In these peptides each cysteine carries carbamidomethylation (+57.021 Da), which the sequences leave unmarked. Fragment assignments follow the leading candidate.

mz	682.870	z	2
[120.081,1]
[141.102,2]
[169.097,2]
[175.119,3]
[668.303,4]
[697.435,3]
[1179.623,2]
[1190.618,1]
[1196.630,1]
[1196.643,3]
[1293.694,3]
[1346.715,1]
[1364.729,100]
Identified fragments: 141.102 a2, 169.097 b2, 175.119 y1, 668.303 b7, 697.435 y6, 1179.623 y11-NH3, 1190.618 b12, 1196.643 y11, 1293.694 y12, 1364.729 parent
Interpretation: APPPPADLPLAQR, carrying a sodium ion in place of a proton (+21.982 Da) at an undetermined site, 40%; or anything else, 60%
Neutral mass: 1363.725 Da

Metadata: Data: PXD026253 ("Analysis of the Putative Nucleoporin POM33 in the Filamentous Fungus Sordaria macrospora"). The sample comes from Sordaria macrospora. Experimental condition: material: mycelium; medium: biomalt maize medium (BMM), liquid; time: 3 days growth; extract: anti-TagRFP-T pulldown, in-gel tryptic digest. The digest was prepared with trypsin. Acquired on Q Exactive HF. Fragment peaks have been charge-reduced to 1+ wherever their charge could be determined.